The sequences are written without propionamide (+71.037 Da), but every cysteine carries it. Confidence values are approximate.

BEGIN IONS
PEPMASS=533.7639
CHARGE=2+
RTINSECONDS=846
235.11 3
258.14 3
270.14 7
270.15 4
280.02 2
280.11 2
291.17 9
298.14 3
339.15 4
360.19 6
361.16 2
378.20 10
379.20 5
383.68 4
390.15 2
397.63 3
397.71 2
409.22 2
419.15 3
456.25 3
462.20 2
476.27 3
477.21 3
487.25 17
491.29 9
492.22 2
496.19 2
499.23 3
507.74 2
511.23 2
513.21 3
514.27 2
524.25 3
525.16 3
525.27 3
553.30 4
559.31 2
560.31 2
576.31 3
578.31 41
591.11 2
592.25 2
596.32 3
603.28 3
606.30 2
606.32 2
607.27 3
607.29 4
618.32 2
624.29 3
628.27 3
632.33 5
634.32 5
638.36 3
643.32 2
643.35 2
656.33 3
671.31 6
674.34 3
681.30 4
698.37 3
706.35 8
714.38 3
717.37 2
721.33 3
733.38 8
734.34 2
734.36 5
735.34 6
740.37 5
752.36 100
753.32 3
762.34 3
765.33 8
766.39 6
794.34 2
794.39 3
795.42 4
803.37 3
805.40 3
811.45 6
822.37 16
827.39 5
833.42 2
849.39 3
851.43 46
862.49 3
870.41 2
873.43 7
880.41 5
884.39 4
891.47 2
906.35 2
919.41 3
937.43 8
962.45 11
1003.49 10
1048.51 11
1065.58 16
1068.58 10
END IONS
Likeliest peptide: NTVCSLSSGK
Estimated probability: 99%
Not ruled out: -
PTMs: only the fixed ones | Elemental formula: C42H75N13O17S | Calculated monoisotopic mass: 1065.5125 Da | Precursor error: +0.7 ppm | Share of listed intensity explained: 38% | Bond coverage: 5 of 9 | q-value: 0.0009 | Source protein: Phospholipase A-2-activating protein (PLAA, Q9Y263) | Residues whose order the peaks leave open: N1-T2, S5-L6, S8-K10
Peak identities:
291.17 → y3
360.19 → y4-H2O
378.20 → y4
462.20 → internal TVCS
560.31 → y6-H2O
578.31 → y6
734.36 → y7-H2O
735.34 → y7-NH3
752.36 → y7
833.42 → y8-H2O
851.43 → y8

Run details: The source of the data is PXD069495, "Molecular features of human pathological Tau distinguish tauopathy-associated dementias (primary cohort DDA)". Organism of origin: Homo sapiens. Conditions of this sample: material: cerebral cortex; clinical group: Alzheimer disease; extract: sarkosyl-insoluble fraction. The sample was digested using trypsin. Instrument of acquisition: timsTOF Pro.